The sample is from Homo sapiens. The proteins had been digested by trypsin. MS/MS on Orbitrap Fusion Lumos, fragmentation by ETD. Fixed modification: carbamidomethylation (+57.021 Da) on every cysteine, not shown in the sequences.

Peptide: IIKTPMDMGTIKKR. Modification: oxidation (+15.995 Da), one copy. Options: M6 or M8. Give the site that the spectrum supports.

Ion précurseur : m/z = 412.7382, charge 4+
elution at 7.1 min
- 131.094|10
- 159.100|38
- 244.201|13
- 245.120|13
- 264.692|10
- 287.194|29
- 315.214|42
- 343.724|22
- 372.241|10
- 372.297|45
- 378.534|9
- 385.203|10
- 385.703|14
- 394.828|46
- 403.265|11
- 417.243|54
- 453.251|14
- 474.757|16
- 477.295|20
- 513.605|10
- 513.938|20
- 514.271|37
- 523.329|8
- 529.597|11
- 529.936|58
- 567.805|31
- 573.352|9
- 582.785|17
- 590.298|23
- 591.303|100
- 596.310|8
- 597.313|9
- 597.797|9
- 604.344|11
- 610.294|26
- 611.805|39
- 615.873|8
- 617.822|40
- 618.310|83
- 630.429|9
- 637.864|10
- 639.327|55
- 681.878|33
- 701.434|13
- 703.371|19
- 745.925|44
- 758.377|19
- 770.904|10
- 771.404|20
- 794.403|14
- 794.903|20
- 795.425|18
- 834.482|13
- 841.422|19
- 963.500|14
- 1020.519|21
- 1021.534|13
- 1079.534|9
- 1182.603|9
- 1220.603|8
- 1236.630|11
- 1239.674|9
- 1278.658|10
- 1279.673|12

With the modification on M8 there is a fit to z7++ at 417.243, z8++ at 474.757 and c6 at 701.434; with it on M6 there is not. The position is M8, as in IIKTPMDM[+15.9949]GTIKKR.

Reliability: firm, 99%
Fragment assignments:
159.10 → z1
244.20 → c2
264.69 → z4++
287.19 → z2
315.21 → z5++
343.72 → z6++
372.30 → c3
417.24 → z7++
474.76 → z8++
617.82 → c11++
630.43 → z5+H
639.33 → z11++
681.88 → c12++
701.43 → c6
703.37 → z12++
745.93 → c13++
834.48 → z7+H
963.50 → c8
1020.52 → c9
1079.53 → z9
1278.66 → z11+H